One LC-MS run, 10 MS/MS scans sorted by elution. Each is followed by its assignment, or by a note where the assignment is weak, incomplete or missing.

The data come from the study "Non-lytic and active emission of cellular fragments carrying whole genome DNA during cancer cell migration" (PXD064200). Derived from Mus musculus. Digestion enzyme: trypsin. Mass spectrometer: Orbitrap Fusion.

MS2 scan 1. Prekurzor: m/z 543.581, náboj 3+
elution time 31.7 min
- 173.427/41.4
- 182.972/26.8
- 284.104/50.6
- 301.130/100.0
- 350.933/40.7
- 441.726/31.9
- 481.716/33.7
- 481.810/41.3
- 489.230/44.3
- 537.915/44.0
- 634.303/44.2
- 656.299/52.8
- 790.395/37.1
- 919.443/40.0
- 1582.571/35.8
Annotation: 301.130 = b2, 489.230 = y14^3, 537.915 = precursor-NH3^3, 634.303 = y6, 656.299 = y13-NH3^2, 790.395 = y8, 919.443 = y9
Best candidate: YHQSGHEGVS[+27.9949]SAVDK
Assignment confidence: 0.20
Alternatives: YHQSGHEGVSS[+27.9949]AVDK (0.20); other (0.60)
Positional isomers that this scan does not fully resolve.

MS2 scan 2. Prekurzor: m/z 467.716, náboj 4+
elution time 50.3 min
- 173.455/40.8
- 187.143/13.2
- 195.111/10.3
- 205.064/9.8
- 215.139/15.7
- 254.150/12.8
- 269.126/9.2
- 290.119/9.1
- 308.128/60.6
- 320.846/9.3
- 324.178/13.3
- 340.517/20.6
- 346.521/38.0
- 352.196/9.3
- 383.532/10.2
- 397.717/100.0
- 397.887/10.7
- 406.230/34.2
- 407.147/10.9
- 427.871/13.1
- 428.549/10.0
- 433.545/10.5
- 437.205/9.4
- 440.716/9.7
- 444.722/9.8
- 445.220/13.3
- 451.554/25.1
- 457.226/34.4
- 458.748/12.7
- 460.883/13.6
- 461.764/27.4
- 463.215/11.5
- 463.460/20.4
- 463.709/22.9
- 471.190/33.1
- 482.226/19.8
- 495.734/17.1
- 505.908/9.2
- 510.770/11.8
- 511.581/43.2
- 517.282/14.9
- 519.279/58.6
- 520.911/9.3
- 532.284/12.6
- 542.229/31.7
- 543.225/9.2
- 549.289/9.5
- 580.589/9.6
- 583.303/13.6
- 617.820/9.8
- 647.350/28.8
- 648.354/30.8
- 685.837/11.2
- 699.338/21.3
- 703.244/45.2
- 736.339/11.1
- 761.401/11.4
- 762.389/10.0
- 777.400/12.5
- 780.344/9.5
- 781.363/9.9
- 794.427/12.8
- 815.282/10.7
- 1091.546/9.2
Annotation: 290.119 = y2-H2O, 308.128 = y2, 324.178 = b2-NH3, 346.521 = b8^3, 397.717 = b6^2, 461.764 = b7^2, 463.215 = precursor-H2O^4, 463.460 = precursor-NH3^4, 463.709 = precursor-NH3^4 isotope, 471.190 = y3, 510.770 = b8-NH3^2, 519.279 = b8^2, 520.911 = b12^3, 542.229 = y4, 549.289 = b4-NH3, 583.303 = b9^2, 699.338 = b11^2, 703.244 = y5, 777.400 = b6-NH3, 794.427 = b6
Best candidate: [+27.9949]-RRPQLDKDQC[+58.0055]AYC[+58.0055]K
Assignment confidence: 0.70
Alternatives: other (0.30)

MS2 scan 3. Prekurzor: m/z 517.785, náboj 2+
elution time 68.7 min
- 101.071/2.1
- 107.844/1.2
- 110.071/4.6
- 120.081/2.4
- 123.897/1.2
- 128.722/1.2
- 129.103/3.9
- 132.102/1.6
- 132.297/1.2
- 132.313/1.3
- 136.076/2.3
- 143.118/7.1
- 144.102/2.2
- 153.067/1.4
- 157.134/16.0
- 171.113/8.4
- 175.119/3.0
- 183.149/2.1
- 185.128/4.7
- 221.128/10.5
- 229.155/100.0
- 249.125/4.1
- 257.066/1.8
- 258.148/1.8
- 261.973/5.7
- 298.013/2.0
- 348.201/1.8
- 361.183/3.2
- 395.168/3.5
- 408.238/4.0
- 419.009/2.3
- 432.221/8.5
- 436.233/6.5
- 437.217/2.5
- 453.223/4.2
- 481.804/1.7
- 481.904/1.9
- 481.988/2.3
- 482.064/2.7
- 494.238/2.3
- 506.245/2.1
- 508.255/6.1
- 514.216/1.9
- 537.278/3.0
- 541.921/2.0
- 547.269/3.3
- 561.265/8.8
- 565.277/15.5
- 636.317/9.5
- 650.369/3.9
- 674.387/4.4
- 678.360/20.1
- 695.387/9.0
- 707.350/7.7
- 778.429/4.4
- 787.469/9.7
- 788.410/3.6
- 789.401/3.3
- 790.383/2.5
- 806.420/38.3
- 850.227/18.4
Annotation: 101.071 = imm Q, 110.071 = imm H, 132.102 = y1, 143.118 = a2, 171.113 = b2, 229.155 = y2, 395.168 = internal AGHE, 408.238 = a5, 436.233 = b5, 437.217 = internal GHEL, 508.255 = internal HELQ, 537.278 = a6, 547.269 = b6-H2O, 565.277 = b6, 650.369 = a7, 678.360 = b7, 778.429 = a8, 788.410 = b8-H2O, 789.401 = b8-NH3, 806.420 = b8
Best candidate: VAAGHELQPL
Assignment confidence: 0.99

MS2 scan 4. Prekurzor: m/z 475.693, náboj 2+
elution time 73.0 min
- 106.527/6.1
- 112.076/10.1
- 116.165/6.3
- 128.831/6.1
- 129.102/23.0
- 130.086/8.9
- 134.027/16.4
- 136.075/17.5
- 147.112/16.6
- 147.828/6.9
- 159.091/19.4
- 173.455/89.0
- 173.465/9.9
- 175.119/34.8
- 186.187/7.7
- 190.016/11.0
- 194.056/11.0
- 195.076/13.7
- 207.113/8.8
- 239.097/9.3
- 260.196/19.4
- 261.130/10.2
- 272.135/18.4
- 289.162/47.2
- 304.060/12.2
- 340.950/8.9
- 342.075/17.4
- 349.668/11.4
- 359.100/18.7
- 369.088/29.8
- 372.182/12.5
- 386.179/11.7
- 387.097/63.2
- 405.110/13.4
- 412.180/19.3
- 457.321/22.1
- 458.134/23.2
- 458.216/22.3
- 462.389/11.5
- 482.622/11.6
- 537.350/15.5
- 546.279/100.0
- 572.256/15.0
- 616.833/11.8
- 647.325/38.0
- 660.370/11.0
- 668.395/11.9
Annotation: 159.091 = imm W, 175.119 = y1, 190.016 = b1, 272.135 = y2-NH3, 289.162 = y2, 304.060 = b2, 372.182 = y6-H2O^2, 387.097 = b3-H2O, 405.110 = b3, 458.134 = b4-H2O, 458.216 = y3-NH3, 546.279 = y4, 647.325 = y5
Best candidate: [+27.9949]-C[+58.0055]NTAWNR
Assignment confidence: 0.90

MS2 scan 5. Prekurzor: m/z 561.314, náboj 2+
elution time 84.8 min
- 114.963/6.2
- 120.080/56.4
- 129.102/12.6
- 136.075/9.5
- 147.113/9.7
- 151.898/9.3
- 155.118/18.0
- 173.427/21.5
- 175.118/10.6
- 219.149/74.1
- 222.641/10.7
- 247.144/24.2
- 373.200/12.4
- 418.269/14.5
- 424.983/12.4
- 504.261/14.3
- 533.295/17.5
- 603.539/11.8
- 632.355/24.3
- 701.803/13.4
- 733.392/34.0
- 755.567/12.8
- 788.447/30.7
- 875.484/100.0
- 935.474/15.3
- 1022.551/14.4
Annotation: 120.080 = imm F, 129.102 = y1-H2O, 147.113 = y1, 219.149 = a2, 247.144 = b2, 418.269 = y4, 533.295 = y5, 632.355 = y6, 788.447 = y8, 875.484 = y9, 1022.551 = y10
Best candidate: VFSGVVS[+27.9949]TGLK
Assignment confidence: 0.85
Alternatives: VFSGVVST[+27.9949]GLK (0.05)
Positional isomers that this scan does not fully resolve.

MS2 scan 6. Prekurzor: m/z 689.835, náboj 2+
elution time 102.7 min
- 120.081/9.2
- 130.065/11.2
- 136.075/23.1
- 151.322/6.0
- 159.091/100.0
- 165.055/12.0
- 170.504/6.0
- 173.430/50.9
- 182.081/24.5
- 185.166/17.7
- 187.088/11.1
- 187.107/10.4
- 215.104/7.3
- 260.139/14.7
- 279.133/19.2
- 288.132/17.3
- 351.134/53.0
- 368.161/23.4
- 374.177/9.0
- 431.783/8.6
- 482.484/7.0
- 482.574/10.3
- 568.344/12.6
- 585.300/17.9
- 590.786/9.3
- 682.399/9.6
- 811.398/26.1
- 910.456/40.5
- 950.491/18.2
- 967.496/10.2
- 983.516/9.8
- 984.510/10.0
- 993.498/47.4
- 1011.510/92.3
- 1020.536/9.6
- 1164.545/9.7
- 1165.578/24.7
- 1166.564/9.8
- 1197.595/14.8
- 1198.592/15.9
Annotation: 136.075 = imm Y, 159.091 = imm W, 182.081 = y1, 187.107 = a2, 215.104 = b2, 260.139 = internal TW-CO, 288.132 = internal TW, 368.161 = y2, 585.300 = b5, 590.786 = b10-NH3^2, 811.398 = b7, 910.456 = b8, 950.491 = y7, 983.516 = a9, 993.498 = b9-H2O, 1011.510 = b9, 1164.545 = y9, 1197.595 = b10, 1198.592 = b10 isotope
Best candidate: VDDVRPEVTWY
Assignment confidence: 0.99

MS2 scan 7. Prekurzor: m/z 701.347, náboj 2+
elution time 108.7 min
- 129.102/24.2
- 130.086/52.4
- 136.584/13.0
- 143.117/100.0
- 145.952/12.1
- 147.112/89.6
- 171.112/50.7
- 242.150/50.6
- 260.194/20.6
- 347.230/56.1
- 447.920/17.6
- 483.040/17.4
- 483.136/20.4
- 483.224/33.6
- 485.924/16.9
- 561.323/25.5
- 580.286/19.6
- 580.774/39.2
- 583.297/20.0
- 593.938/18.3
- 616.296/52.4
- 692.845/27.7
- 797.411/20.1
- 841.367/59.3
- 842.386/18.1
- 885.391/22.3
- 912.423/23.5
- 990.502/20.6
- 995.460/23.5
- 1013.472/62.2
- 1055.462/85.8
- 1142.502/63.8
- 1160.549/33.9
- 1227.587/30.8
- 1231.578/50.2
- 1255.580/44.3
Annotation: 129.102 = y1-H2O, 130.086 = y1-NH3, 143.117 = a2, 147.112 = y1, 171.112 = b2, 242.150 = b3, 260.194 = y2, 347.230 = y3, 561.323 = y5, 580.774 = y10^2, 616.296 = y11^2, 841.367 = b8, 912.423 = y8, 995.460 = y9-H2O, 1013.472 = y9, 1055.462 = b10, 1142.502 = b11, 1160.549 = y10, 1227.587 = a12, 1231.578 = y11, 1255.580 = b12
Best candidate: GLAFTDVDVDSIK with a sodium ion in place of a proton (+21.982 Da); the site is not settled
Assignment confidence: 0.90

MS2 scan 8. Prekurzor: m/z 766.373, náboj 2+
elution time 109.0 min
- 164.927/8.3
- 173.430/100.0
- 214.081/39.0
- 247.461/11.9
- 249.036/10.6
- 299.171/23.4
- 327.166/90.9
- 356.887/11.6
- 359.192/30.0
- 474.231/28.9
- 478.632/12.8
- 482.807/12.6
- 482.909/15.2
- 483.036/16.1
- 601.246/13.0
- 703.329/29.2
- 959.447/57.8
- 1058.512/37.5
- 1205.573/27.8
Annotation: 214.081 = b3, 299.171 = a4, 327.166 = b4, 359.192 = y3, 474.231 = b5, 703.329 = y7, 959.447 = y10, 1058.512 = b12, 1205.573 = y12
Best candidate: [+27.9949]-GAGLFVGQAGTADPDK
Assignment confidence: 0.40
Alternatives: other (0.60)

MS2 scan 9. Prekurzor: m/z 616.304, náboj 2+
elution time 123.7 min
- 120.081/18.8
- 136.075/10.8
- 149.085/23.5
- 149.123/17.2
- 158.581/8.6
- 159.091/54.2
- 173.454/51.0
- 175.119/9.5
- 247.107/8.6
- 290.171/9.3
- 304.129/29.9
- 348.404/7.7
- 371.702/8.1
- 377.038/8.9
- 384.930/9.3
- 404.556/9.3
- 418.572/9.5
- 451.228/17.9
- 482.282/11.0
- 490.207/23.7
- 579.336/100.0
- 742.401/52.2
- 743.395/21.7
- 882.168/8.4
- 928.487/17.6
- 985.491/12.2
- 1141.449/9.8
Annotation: 120.081 = imm F, 136.075 = imm Y, 159.091 = imm W, 175.119 = y1, 247.107 = b2, 290.171 = y5^2, 304.129 = b3, 371.702 = y6^2, 482.282 = y4, 490.207 = b4, 579.336 = y5, 742.401 = y6, 928.487 = y7, 985.491 = y8
Best candidate: [+27.9949]-AFGWYPHLGR
Assignment confidence: 0.90

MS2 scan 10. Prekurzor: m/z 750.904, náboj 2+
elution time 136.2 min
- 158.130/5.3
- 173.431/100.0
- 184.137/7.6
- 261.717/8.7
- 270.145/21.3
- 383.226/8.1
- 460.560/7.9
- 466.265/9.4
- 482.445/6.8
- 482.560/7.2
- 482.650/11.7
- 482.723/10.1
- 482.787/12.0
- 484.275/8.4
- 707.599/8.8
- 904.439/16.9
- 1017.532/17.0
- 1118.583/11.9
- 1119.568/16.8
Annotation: 270.145 = b2, 383.226 = b3, 466.265 = b4-H2O, 484.275 = b4, 904.439 = y8, 1017.532 = y9, 1118.583 = y10
Best candidate: [+27.9949]-QLLTLSNELSQAR
Assignment confidence: 0.40
Alternatives: other (0.60)